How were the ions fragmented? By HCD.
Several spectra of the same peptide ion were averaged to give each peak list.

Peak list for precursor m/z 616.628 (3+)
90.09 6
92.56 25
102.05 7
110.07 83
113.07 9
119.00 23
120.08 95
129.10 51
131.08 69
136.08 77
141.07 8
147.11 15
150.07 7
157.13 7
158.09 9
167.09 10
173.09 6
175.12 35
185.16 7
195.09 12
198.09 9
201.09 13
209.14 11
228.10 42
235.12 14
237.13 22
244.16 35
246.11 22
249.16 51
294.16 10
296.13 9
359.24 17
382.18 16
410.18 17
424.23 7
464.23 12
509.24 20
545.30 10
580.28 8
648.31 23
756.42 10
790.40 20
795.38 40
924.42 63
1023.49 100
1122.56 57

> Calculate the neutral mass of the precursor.
The m/z less the proton mass (1.00728), all multiplied by 3, is 1846.862 Da.

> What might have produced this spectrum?
TGSAGGTGHVVEFCGEAIR
Est. probability: 99%

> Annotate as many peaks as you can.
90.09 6 n/a
92.56 25 n/a
102.05 7 immonium E
110.07 83 immonium H
113.07 9 n/a
119.00 23 n/a
120.08 95 immonium F
129.10 51 n/a
131.08 69 a2+
136.08 77 n/a
141.07 8 b2-H2O+
147.11 15 n/a
150.07 7 n/a
157.13 7 n/a
158.09 9 y1-NH3+
167.09 10 internal-GH-CO
173.09 6 internal-EA-CO
175.12 35 y1+
185.16 7 n/a
195.09 12 internal-GH
198.09 9 n/a
201.09 13 internal-EA
209.14 11 internal-HV-CO
228.10 42 b3-H2O+
235.12 14 n/a
237.13 22 internal-HV
244.16 35 n/a
246.11 22 b3+
249.16 51 n/a
294.16 10 internal-GHV
296.13 9 internal-TGH
359.24 17 y3+
382.18 16 n/a
410.18 17 n/a
424.23 7 n/a
464.23 12 n/a
509.24 20 n/a
545.30 10 y5+
580.28 8 n/a
648.31 23 y6+
756.42 10 n/a
790.40 20 n/a
795.38 40 y7+
924.42 63 n/a
1023.49 100 y9+
1122.56 57 y10+

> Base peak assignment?
The peak at m/z 1023.49 is y9+: the last 9 residues (VEFCGEAIR), charge 1+.

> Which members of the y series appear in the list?
y1, y3, y5, y6, y7, y9 and y10.